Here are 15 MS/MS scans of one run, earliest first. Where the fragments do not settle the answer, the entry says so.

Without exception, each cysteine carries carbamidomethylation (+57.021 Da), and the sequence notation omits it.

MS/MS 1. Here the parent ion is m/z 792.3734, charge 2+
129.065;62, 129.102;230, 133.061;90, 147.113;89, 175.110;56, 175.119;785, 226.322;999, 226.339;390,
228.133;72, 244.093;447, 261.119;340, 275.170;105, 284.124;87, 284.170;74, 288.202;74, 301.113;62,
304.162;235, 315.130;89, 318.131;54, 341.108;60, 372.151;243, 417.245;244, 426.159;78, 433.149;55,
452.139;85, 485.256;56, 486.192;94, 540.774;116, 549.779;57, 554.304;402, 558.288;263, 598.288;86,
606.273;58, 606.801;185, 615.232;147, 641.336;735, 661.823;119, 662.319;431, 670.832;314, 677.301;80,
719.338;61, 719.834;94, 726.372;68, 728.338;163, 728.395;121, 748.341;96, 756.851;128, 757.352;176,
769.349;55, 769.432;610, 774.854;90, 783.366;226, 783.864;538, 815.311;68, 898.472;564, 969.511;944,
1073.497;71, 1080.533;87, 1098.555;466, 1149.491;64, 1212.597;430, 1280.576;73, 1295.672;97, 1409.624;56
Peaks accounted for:
- 175.119: y1
- 304.162: y2
- 417.245: y3
- 554.304: y4
- 641.336: y5
- 769.432: y6
- 898.472: y7
- 969.511: y8
- 485.256: y8(2+)
- 1098.555: y9
- 549.779: y9(2+)
- 1212.597: y10
- 606.801: y10(2+)
- 670.832: y11(2+)
- 728.338: y12(2+)
- 756.851: y13(2+)
- 129.065: b2
- 244.093: b3
- 372.151: b4
- 486.192: b5
- 615.232: b6
- 815.311: b8
- 1280.576: b12
- 1409.624: b13
- 1080.533: y9-18
- 540.774: y9-18(2+)
- 598.288: y10-17(2+)
- 661.823: y11-18(2+)
- 662.319: y11-17(2+)
- 719.338: y12-18(2+)
- 719.834: y12-17(2+)
- 748.341: y13-17(2+)
- 1149.491: b11-18
- 783.366: precursor-18(2+)
- 783.864: precursor-17(2+)
- 301.113: int GDQ
- 315.130: int NEA
- 757.352: y13(2+) 13C
Sequences that fit: {"AGDQNEAEKSHLER": 0.99}
Calculated monoisotopic mass: 1582.7336 Da
Precursor mass error: -0.8 ppm
Protein's organism: Rattus norvegicus
Order not shown by the fragments: none

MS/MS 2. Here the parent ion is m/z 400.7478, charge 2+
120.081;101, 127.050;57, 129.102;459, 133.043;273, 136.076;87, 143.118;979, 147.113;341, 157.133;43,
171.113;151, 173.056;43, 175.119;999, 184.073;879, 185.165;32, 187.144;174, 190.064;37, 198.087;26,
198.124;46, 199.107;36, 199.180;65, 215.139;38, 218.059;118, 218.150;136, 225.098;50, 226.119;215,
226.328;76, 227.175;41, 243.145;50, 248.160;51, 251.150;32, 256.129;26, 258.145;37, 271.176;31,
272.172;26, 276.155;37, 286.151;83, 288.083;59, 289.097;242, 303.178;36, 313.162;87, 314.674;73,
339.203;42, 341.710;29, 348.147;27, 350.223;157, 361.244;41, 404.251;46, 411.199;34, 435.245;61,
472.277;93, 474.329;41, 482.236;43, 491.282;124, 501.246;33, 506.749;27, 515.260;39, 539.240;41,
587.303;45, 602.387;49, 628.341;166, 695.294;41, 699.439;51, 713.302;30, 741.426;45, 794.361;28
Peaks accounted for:
- 147.113: y1
- 248.160: y2
- 361.244: y3
- 474.329: y4
- 602.387: y5
- 699.439: y6
- 350.223: y6(2+)
- 199.107: b2
- 129.102: y1-18
- 341.710: y6-17(2+)
- 171.113: a2
Sequences that fit: {"TPQILTK": 0.90}
Calculated monoisotopic mass: 799.4804 Da
Precursor mass error: +0.9 ppm
Order not shown by the fragments: none
Probable second peptide in the scan: GLCGAIHSSVAK/3 at m/z 400.54, with y2 218.150, y4 404.251, y5 491.282, y6 628.341, y7 741.426

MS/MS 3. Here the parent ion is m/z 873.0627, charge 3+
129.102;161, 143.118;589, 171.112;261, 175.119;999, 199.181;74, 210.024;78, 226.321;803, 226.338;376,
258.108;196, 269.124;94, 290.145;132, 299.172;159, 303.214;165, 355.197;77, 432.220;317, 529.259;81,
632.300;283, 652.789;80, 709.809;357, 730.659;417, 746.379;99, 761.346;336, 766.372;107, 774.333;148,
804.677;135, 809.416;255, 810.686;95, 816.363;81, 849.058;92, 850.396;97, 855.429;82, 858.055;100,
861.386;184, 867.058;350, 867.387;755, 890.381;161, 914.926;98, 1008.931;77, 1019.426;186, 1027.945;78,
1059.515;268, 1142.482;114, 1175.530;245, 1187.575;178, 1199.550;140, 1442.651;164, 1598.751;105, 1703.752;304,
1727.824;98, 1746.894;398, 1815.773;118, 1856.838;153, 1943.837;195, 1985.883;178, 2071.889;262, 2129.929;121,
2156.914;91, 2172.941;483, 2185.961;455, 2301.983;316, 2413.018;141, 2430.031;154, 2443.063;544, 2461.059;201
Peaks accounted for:
- 175.119: y1
- 432.220: y3
- 632.300: y5
- 761.346: y6
- 890.381: y7
- 1019.426: y8
- 1175.530: y9
- 652.789: y10(2+)
- 709.809: y11(2+)
- 774.333: y12(2+)
- 1703.752: y13
- 816.363: y19(3+)
- 171.112: b2
- 299.172: b3
- 529.259: b5
- 1442.651: b12
- 1598.751: b13
- 1856.838: b15
- 1985.883: b16
- 2185.961: b18
- 2443.063: b20
- 1815.773: y14-17
- 1943.837: y15-17
- 2071.889: y16-17
- 2172.941: y17-17
- 2301.983: y18-17
- 2430.031: y19-17
- 143.118: a2
- 867.058: precursor-18(3+)
- 867.387: precursor-17(3+)
- 258.108: int QE
Sequences that fit: {"GLQETQQERENEREEEAEQER": 0.99}
Calculated monoisotopic mass: 2616.1648 Da
Precursor mass error: +0.6 ppm
Protein's organism: Rattus norvegicus
Order not shown by the fragments: G1-L2, E4-T5, Q6-E8, A17-E18, Q19-E20

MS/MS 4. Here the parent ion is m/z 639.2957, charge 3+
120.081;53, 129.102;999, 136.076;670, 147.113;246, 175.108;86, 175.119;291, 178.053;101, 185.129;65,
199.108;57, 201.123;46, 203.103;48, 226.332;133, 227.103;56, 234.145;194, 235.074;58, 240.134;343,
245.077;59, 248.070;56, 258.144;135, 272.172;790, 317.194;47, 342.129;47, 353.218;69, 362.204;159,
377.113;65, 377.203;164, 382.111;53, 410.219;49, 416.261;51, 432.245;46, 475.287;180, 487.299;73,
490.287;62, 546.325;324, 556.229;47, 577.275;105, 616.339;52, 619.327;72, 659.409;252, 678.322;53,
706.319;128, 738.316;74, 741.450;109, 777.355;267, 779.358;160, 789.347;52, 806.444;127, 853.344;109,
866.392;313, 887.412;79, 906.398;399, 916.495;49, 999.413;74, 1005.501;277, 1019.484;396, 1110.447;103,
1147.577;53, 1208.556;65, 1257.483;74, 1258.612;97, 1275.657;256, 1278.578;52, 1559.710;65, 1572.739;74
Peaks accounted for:
- 147.113: y1
- 377.203: y3
- 490.287: y4
- 619.327: y5
- 779.358: y6
- 866.392: y7
- 203.103: b2
- 432.245: b4
- 887.412: b9
- 129.102: y1-18
- 258.144: y2-18
- 175.108: a2
- 342.129: int PED
- 377.113: int SCE
- 136.076: Imm-Y
Sequences that fit: {"TTKTPEDGGYSCEITEK": 0.90}
Calculated monoisotopic mass: 1914.8517 Da
Precursor mass error: +7.1 ppm
Protein's organism: Rattus norvegicus
Order not shown by the fragments: K3-T4, P5-G9, T15-E16

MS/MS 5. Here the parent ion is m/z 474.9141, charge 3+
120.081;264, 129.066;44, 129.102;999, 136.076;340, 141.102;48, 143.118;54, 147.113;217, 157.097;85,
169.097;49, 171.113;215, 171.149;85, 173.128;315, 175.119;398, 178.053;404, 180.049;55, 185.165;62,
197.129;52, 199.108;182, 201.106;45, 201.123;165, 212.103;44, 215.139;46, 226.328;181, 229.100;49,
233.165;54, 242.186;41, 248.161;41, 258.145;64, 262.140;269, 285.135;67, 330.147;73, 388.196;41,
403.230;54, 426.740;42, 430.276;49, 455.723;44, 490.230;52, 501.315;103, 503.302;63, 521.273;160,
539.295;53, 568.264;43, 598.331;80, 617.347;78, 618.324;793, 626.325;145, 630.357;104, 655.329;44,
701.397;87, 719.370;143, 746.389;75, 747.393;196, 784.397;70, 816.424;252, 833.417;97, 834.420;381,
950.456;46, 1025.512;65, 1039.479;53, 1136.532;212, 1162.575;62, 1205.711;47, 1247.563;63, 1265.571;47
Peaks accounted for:
- 147.113: y1
- 568.264: y4
- 1025.512: y8
- 1162.575: y9
- 388.196: y9(3+)
- 655.329: y10(2+)
- 598.331: b5
- 129.102: y1-18
- 258.145: y2-18
- 233.165: a2
- 120.081: Imm-F
- 136.076: Imm-Y
Sequences that fit: {"LFHSLEKEYEK": 0.90}
Calculated monoisotopic mass: 1421.7191 Da
Precursor mass error: +1.0 ppm
Order not shown by the fragments: S4-L5, E6-K7, E8-E10
Probable second peptide in the scan: MPTPPNYK/2 at m/z 474.24, with b2 229.100, b3 330.147, y4 521.273, y5 618.324, y6 719.370, y7 816.424

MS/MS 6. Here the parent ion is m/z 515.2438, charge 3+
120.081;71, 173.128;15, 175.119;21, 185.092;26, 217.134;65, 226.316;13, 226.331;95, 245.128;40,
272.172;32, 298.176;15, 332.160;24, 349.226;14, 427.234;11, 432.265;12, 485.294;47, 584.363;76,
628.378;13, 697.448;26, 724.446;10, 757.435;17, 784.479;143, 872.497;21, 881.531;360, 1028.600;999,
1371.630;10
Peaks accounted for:
- 175.119: y1
- 1371.630: y12
Sequences that fit: {"ATDCEGHDVASLLR": 0.60}

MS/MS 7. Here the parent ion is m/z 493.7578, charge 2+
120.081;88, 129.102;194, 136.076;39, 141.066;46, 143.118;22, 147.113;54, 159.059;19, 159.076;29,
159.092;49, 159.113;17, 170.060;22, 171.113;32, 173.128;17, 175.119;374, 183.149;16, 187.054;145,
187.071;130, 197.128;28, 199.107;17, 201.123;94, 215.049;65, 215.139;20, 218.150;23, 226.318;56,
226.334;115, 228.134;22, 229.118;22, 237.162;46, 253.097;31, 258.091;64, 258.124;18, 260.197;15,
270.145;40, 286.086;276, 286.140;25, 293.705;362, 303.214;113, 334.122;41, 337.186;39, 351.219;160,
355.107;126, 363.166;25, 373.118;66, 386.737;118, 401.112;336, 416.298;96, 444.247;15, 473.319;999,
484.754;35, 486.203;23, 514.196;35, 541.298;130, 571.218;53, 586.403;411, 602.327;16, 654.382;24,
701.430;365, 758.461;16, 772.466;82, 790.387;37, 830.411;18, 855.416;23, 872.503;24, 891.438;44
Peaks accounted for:
- 175.119: y1
- 790.387: y6
- 197.128: b2
- 484.754: precursor-18(2+)
Sequences that fit: {"PVDCINIR": 0.40}

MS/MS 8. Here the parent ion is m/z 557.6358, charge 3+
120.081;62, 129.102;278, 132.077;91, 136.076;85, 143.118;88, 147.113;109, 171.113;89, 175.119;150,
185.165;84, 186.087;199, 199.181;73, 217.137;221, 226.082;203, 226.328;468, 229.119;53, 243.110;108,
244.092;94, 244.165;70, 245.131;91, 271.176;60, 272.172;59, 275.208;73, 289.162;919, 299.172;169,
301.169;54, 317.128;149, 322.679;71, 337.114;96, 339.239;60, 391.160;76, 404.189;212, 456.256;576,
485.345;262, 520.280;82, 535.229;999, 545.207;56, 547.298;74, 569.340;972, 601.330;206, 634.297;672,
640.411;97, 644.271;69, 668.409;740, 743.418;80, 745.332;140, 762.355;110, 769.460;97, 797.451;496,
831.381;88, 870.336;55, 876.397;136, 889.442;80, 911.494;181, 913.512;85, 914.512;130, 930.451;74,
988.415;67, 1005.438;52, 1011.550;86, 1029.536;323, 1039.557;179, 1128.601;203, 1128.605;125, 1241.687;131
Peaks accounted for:
- 147.113: y1
- 275.208: y2
- 485.345: y4
- 914.512: y7
- 1029.536: y8
- 1128.605: y9
- 1241.687: y10
- 171.113: b2
- 299.172: b3
- 129.102: y1-18
- 143.118: a2
- 271.176: a3
- 136.076: Imm-Y
Sequences that fit: {"LGQMIVDYEHPLKK": 0.90}
Calculated monoisotopic mass: 1669.8862 Da
Precursor mass error: -0.4 ppm
Protein's organism: Rattus norvegicus
Order not shown by the fragments: L1-G2, Y8-H10, P11-L12

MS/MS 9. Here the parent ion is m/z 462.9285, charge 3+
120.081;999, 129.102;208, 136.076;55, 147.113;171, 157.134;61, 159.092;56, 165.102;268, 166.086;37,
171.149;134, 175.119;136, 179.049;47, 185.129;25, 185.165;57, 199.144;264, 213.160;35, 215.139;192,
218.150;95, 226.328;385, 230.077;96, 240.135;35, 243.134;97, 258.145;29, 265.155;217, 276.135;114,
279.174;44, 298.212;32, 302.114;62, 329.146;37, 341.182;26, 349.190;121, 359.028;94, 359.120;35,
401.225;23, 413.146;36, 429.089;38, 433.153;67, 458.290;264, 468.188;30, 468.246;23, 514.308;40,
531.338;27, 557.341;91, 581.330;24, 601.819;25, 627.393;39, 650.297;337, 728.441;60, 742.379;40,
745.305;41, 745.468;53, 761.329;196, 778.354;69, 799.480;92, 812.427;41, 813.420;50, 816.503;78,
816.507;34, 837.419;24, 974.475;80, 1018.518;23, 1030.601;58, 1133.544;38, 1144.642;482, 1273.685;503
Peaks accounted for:
- 175.119: y1
- 531.338: y4
- 745.468: y6
- 816.503: y7
- 458.290: y8(2+)
- 1030.601: y9
- 1144.642: y10
- 1273.685: y11
- 243.134: b2
- 401.225: y3-17
- 514.308: y4-17
- 627.393: y5-17
- 728.441: y6-17
- 799.480: y7-17
- 215.139: a2
- 329.146: int NDV
- 359.120: int END
Sequences that fit: {"IENDVATILSRR": 0.99}
Calculated monoisotopic mass: 1385.7627 Da
Precursor mass error: +0.7 ppm
Protein's organism: Rattus norvegicus
Order not shown by the fragments: T7-I8, L9-R11

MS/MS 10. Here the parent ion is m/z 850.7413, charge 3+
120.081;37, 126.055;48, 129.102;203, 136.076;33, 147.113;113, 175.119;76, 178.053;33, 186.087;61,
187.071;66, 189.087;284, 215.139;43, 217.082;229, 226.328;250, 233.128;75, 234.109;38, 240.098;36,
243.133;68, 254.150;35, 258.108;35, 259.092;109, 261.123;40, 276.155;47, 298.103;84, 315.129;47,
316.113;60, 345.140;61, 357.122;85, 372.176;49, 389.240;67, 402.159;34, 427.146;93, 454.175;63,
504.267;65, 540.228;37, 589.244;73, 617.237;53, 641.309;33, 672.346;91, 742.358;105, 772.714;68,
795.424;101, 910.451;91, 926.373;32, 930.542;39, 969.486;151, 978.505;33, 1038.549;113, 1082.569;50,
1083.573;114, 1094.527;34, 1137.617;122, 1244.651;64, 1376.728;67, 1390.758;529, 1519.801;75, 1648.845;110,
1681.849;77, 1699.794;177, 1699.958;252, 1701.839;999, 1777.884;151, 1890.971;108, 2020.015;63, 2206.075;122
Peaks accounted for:
- 147.113: y1
- 276.155: y2
- 389.240: y3
- 504.267: y4
- 795.424: y6
- 910.451: y7
- 1038.549: y8
- 1137.617: y9
- 1390.758: y12
- 1519.801: y13
- 1648.845: y14
- 1777.884: y15
- 1890.971: y16
- 2020.015: y17
- 2206.075: y19
- 217.082: b2
- 345.140: b3
- 402.159: b4
- 129.102: y1-18
- 1094.527: y19-18(2+)
- 189.087: a2
- 254.150: int PGV
- 298.103: int GEE-18
- 315.129: int EQG
- 316.113: int GEE
- 372.176: int EEL
- 136.076: Imm-Y
Sequences that fit: {"SEQGEELEEEPGVVKDYKDLEK": 0.99}
Calculated monoisotopic mass: 2549.2021 Da
Precursor mass error: -0.0 ppm
Protein's organism: Rattus norvegicus
Order not shown by the fragments: S1-E2, P11-V13, Y17-K18

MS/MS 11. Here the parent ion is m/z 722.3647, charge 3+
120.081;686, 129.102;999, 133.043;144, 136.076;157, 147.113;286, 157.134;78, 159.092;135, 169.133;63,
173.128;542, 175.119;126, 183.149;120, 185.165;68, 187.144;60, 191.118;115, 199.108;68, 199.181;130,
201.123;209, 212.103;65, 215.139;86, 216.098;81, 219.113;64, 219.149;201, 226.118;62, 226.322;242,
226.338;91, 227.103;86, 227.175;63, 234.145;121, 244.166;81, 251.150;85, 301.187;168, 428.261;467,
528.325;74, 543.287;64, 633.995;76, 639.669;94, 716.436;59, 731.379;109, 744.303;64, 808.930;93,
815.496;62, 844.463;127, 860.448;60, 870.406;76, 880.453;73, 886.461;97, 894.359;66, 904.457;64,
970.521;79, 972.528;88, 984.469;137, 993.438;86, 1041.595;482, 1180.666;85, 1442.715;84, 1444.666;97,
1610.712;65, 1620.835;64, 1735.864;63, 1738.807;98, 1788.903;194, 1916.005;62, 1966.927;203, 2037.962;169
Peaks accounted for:
- 147.113: y1
- 716.436: y6
- 815.496: y7
- 1041.595: y9
- 201.123: b2
- 993.438: b9
- 129.102: y1-18
- 173.128: a2
Sequences that fit: {"SIMM[Oxidation]DGKDVMPEVNKVLDK": 0.55, "SIM[Oxidation]MDGKDVMPEVNKVLDK": 0.35}
Localization is not certain.
Protein's organism: Rattus norvegicus

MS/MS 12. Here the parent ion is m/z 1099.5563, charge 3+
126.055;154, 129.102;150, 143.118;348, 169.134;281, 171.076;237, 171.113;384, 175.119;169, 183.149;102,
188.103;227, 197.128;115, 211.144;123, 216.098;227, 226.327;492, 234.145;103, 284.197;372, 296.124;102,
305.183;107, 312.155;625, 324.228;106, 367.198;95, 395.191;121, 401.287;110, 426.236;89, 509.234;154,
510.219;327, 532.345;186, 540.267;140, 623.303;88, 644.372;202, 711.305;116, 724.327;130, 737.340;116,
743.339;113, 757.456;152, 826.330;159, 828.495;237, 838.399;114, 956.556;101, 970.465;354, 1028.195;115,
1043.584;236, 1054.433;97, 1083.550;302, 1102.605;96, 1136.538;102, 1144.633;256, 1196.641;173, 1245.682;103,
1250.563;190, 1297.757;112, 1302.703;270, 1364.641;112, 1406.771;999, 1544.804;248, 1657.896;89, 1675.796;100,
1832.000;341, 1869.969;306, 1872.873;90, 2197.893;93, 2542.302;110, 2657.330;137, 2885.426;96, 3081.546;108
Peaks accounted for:
- 234.145: y2
- 305.183: y3
- 532.345: y5
- 970.465: y8
- 1083.550: y9
- 1196.641: y10
- 1406.771: y12
- 1832.000: y16
- 2542.302: y23
- 2657.330: y24
- 2885.426: y26
- 3081.546: y28
- 216.098: b2
- 129.102: y1-18
- 296.124: b3-17
- 395.191: b4-17
- 509.234: b5-18
- 510.219: b5-17
- 623.303: b6-17
- 737.340: b7-18
- 838.399: b8-18
- 724.327: b14-18(2+)
- 1872.873: b18-18
- 188.103: a2
- 312.155: int PVD
- 324.228: int PLL
- 426.236: int PSLQ
- 540.267: int PVDID
Sequences that fit: {"QSPVDIDTGTAQHDPSLQPLLICYDKVASK": 0.90}
Calculated monoisotopic mass: 3295.6395 Da
Precursor mass error: +2.3 ppm
Protein's organism: Rattus norvegicus
Order not shown by the fragments: Q1-S2, P3-V4, D5-I6, T8-D14, P15-Q18, P19-L20, C23-D25, K26-V27, S29-K30
Probable second peptide in the scan: AVLASMDNENM[Oxidation]HTPDIGGQGTTSQAIQDIIR/3 at m/z 1100.53, with b2 171.113, y1 175.119, b3 284.197, y3 401.287, y5 644.372, y6 757.456, y7 828.495, y8 956.556, y9 1043.584, y10 1144.633, y11 1245.682, y12 1302.703, y15 1544.804, y16 1657.896, y18 1869.969

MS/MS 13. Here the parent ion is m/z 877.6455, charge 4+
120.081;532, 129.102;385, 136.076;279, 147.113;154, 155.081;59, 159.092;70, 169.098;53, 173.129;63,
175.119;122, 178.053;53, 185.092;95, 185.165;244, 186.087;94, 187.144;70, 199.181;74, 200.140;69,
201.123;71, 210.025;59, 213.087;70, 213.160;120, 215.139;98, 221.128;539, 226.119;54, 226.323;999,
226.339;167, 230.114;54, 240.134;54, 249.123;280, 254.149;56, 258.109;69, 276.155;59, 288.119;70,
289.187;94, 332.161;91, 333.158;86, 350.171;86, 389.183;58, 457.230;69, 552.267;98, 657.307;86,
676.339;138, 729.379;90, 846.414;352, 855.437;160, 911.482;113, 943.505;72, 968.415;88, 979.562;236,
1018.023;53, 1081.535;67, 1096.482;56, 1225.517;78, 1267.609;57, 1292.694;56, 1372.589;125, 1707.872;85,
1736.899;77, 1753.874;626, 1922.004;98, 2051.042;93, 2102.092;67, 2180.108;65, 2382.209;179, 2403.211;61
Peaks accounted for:
- 147.113: y1
- 276.155: y2
- 552.267: y4
- 968.415: y7
- 1096.482: y8
- 1225.517: y9
- 1372.589: y10
- 213.160: b2
- 457.230: b4
- 943.505: b9
- 129.102: y1-18
- 185.165: a2
- 389.183: int PQY
- 120.081: Imm-F
- 136.076: Imm-Y
Sequences that fit: {"VLEDVGKTTPQYMEGMEQVFEQCQQFEEK": 0.90}
Calculated monoisotopic mass: 3506.5680 Da
Precursor mass error: -4.3 ppm
Protein's organism: Rattus norvegicus
Order not shown by the fragments: V1-L2, E3-D4, V5-T9, P10-V19, C23-Q25, F26-E27

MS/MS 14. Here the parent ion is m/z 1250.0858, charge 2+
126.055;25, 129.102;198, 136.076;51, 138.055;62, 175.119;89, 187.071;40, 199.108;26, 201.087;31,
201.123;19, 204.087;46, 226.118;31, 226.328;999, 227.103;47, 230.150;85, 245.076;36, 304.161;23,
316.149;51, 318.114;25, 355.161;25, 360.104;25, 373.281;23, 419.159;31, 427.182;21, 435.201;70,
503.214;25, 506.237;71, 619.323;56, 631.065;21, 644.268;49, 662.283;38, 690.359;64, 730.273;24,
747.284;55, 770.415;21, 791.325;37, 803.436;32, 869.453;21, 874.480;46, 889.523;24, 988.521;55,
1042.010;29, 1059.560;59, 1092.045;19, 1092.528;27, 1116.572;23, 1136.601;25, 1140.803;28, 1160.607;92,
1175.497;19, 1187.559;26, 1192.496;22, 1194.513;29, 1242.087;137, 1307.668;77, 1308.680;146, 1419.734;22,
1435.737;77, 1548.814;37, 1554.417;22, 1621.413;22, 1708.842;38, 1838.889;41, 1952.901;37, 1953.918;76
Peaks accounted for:
- 175.119: y1
- 304.161: y2
- 435.201: y3
- 506.237: y4
- 619.323: y5
- 690.359: y6
- 803.436: y7
- 874.480: y8
- 988.521: y9
- 1059.560: y10
- 1160.607: y11
- 1307.668: y12
- 1435.737: y13
- 1548.814: y14
- 1708.842: y15
- 1952.901: y17
- 187.071: b2
- 318.114: b3
- 419.159: b4
- 662.283: b6
- 791.325: b7
- 1192.496: b10
- 644.268: b6-18
- 1953.918: y17 13C
Sequences that fit: {"EGMTKDECLQFTANALALAMER": 0.99}
Calculated monoisotopic mass: 2498.1604 Da
Precursor mass error: -1.3 ppm
Order not shown by the fragments: E1-G2

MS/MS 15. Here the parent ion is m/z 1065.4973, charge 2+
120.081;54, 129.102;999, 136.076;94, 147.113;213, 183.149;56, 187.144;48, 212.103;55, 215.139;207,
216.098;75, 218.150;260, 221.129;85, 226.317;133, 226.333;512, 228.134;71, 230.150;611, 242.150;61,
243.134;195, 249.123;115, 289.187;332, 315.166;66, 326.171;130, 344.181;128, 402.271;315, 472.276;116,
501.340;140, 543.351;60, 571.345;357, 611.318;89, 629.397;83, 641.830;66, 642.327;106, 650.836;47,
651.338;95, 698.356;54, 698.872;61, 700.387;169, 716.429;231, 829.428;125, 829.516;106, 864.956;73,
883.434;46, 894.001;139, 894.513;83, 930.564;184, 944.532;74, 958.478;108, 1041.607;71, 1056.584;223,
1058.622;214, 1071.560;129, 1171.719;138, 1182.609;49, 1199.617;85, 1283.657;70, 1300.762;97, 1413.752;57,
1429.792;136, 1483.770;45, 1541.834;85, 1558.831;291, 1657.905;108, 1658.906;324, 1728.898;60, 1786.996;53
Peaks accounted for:
- 147.113: y1
- 611.318: y5
- 698.356: y6
- 883.434: y8
- 249.123: b2
- 129.102: y1-18
- 221.129: a2
- 120.081: Imm-F
- 136.076: Imm-Y
Sequences that fit: {"TFIFSDLEYMGQSPGFYK": 0.90}
Calculated monoisotopic mass: 2128.9816 Da
Precursor mass error: -0.7 ppm
Protein's organism: Rattus norvegicus
Order not shown by the fragments: T1-F2, I3-M10, G11-Q12, P14-Y17
Probable second peptide in the scan: ELTKVEEEIQTLSQVLAAK/2 at m/z 1065.09, with y2 218.150, b2 243.134, y3 289.187, b3 344.181, y4 402.271, b4 472.276, y5 501.340, b5 571.345, y6 629.397, b6 700.387, y7 716.429, b7 829.428, y8 829.516, y9 930.564, b8 958.478, y10 1058.622, b9 1071.560, b10 1199.617, b12 1413.752, y13 1429.792, y14 1558.831, y15 1657.905

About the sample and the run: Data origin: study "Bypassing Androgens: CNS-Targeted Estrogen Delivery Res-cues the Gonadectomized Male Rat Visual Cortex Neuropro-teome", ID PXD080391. Biological source: Rattus norvegicus. The sample: strain: Brown Norway; material: visual cortex; treatment: orchiectomy. Digestion enzyme: trypsin. Measured on Orbitrap Exploris 480.